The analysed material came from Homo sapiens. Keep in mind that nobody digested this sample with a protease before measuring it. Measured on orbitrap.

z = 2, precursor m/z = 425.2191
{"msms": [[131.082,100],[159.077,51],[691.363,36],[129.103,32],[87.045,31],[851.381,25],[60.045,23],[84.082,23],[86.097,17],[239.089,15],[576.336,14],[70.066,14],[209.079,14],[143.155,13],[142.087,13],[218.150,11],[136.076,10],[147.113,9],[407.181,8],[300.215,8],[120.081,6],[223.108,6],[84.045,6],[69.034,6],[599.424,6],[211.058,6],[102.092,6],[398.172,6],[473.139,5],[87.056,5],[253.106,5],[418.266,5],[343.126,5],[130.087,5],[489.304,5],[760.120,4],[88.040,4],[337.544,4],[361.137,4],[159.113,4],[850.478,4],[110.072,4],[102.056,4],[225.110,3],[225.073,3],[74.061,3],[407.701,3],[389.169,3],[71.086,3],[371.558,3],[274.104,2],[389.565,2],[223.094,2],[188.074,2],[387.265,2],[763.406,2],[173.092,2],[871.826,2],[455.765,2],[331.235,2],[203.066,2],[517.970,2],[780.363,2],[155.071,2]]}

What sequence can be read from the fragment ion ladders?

The neutral mass of the precursor (m/z 425.2191, 2+) is 848.424 Da.

y fragments, read from the C-terminus, starting with one water and one proton (19.018):
y1 147.113: +128.095 = K
y2 218.150: +71.037 = A
y3 331.235: +113.085 = L/I
y4 418.266: +87.031 = S
y5 489.304: +71.038 = A
y6 576.336: +87.032 = S
y7 691.363: +115.027 = D
What remains between the final y ion and the whole peptide (MH+)? 158.07 = a gap (could be A + S, or G + T, in either order)

Start at 1.007 (a proton) and follow the b series from the N-terminus:
b2 159.077: +158.070 = a gap (could be A + S, or G + T, in either order)
b3 274.104: +115.027 = D
b4 361.137: +87.033 = S

Combined: [gap 158.070]DSASLAK. These steps give only the mass of each gap. L stands for leucine or isoleucine, which have the same mass.

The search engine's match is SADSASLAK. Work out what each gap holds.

158.070: SA, 158.069 by calculation
Its calculated mass is 848.424 Da, and the precursor gives 848.424.

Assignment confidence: 0.99
Peaks accounted for: 60.045 a(1)+ | 84.082 imm(K-NH3) | 86.097 imm(L/I) | 88.040 imm(D) | 129.103 y(1)-H2O+ | 130.087 y(1)-NH3+ | 131.082 a(2)+ | 147.113 y(1)+ | 159.077 b(2)+ | 203.066 int(DS) | 218.150 y(2)+ | 274.104 b(3)+ | 331.235 y(3)+ | 343.126 b(4)-H2O+ | 361.137 b(4)+ | 418.266 y(4)+ | 489.304 y(5)+ | 576.336 y(6)+ | 691.363 y(7)+